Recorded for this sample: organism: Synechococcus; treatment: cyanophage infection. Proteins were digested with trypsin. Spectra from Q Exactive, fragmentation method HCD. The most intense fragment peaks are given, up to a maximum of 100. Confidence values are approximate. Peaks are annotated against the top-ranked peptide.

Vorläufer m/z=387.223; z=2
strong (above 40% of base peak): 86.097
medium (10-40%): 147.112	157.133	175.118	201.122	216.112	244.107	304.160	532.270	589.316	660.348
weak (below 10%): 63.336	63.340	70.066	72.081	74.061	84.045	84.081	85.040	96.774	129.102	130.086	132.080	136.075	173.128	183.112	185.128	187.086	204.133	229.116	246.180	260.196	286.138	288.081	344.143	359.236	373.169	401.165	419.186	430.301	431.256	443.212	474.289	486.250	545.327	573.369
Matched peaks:
m/z 84.081: imm(K-NH3)
m/z 86.097: imm(L/I)
m/z 129.102: y1-H2O
m/z 130.086: y1-NH3
m/z 147.112: y1
m/z 201.122: a2
m/z 229.116: b2
m/z 260.196: y2
m/z 286.138: DGI internal
m/z 288.081: DDG internal
m/z 344.143: b3
m/z 373.169: a4
m/z 401.165: b4
m/z 430.301: y4
m/z 545.327: y5
m/z 660.348: y6
Best match: LDDGILK (50%); LDDGLLK (50%)
Neutral mass: 772.431 Da